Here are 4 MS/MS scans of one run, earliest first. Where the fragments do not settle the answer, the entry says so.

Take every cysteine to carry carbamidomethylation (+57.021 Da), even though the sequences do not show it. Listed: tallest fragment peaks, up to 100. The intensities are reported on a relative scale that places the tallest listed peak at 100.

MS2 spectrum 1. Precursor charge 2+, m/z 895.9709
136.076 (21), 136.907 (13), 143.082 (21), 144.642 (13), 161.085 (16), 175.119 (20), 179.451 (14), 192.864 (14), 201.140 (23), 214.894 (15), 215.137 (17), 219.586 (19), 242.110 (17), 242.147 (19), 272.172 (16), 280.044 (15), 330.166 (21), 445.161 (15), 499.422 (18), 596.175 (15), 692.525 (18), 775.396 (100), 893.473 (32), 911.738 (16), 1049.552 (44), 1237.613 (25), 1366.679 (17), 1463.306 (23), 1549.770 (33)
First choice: AAVPSGASTGVYEALELR 80%; else other 20%
Peak assignments: 136.08 = imm. Y, 143.08 = b2, 175.12 = y1, 242.15 = b3, 775.40 = y15^2, 893.47 = y7, 1049.55 = y9, 1549.77 = y15

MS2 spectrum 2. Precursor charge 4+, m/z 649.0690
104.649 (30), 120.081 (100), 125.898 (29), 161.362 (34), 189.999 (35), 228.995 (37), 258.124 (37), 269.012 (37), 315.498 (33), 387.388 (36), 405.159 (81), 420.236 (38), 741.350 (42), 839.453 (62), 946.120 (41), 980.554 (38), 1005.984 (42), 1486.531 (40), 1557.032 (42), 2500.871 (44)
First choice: AWM[Oxidation]AAQDQPHENLVFPEEVLPR 60%; else other 40%
Peak assignments: 120.08 = imm. F, 258.12 = b2, 405.16 = b3, 420.24 = y7^2, 839.45 = y7

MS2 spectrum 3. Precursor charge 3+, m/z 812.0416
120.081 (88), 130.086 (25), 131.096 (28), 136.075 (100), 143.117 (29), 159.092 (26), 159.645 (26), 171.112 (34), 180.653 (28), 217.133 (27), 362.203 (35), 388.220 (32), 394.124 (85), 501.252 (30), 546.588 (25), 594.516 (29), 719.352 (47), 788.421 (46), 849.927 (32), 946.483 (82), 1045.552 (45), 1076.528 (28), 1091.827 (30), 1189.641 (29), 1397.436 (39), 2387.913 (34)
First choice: YDDLPEQAFYM[Oxidation]VGGIEEVSQK 90%
Formula: C108H160N24O38S | Precursor error: -0.7 ppm | Stretches of unproven order: Y1-D3, L4-M11, G13-I15, E16-V18, S19-K21
Peak assignments: 120.08 = imm. F, 130.09 = y1-NH3, 136.08 = imm. Y, 143.12 = internal-GI-CO, 171.11 = internal-GI, 362.20 = y3, 394.12 = b3, 719.35 = y6, 946.48 = y9, 1045.55 = y10

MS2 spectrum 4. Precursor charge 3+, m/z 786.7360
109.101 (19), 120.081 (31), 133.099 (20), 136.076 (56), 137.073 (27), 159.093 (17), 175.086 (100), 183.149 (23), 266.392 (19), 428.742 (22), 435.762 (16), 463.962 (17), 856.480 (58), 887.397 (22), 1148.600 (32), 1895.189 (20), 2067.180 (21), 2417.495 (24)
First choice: IAAWNSDELPIYEPGLDEVVK 60%; else other 40%
Peak assignments: 136.08 = imm. Y, 159.09 = imm. W, 428.74 = y8^2, 856.48 = y8, 887.40 = b8, 1148.60 = y10

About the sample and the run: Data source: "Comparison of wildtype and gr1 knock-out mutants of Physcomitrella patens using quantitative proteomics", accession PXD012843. Biological source: Physcomitrium patens. Recorded for this sample: material: protonema; treatment: low light; mixed genotypes: wild type background (plastid roGFP2 sensor line) and gr1 knockout. Proteolysis: trypsin. Spectra from Q Exactive, fragmentation method HCD.